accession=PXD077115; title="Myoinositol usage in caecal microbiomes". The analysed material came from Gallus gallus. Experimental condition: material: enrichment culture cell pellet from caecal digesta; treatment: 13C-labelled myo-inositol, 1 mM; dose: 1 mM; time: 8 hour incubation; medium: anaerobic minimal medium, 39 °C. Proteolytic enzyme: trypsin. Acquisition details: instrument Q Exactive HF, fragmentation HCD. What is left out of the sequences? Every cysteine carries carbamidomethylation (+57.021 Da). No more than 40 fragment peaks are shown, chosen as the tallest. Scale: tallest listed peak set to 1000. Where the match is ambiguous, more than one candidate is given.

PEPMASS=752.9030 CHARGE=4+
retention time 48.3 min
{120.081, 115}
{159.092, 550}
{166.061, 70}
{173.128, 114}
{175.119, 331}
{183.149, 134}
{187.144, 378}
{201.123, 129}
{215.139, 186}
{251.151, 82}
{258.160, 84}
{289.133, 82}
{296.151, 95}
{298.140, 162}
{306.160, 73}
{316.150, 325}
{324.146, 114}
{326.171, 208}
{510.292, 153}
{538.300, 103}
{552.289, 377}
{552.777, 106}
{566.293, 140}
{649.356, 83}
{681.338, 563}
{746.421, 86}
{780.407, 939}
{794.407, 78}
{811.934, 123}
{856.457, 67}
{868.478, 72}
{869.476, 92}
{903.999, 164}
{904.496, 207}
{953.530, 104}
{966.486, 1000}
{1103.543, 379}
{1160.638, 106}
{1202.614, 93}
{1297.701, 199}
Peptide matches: {"LSDLHLDRPIHPLDLAVHWVEFVMR": "secure"}
Monoisotopic mass: 3007.5855 Da; Mass error: -0.8 ppm; Intensity explained: 82%; Protein match: glucuronosyltransferase (UGT1A1, A0A8V0Y9N8); Organism: Gallus gallus; Stretches of unproven order: L1-S2, L4-H5, L6-D7, R8-I10, P12-D14, E21-V23
Peaks accounted for:
ion	m/z
y7	966.49
y6	780.41
y5	681.34
Imm-W	159.09
y8	1103.54
y1	175.12
b3	316.15
int PLD	326.17
b16²⁺ iso1	904.50
b11	1297.70
b16²⁺	904.00
b3-H2O	298.14
int PLDLA	510.29
b5	566.29
b2	201.12
b14²⁺	811.93
Imm-F	120.08
int HW	324.15
a2	173.13
b10	1160.64
b17²⁺	953.53
a5	538.30
int HW-CO	296.15
y9	1202.61
b11²⁺	649.36
y2-NH3	289.13
int LH	251.15
b7	794.41
y2	306.16
b15²⁺	868.48
y14²⁺	856.46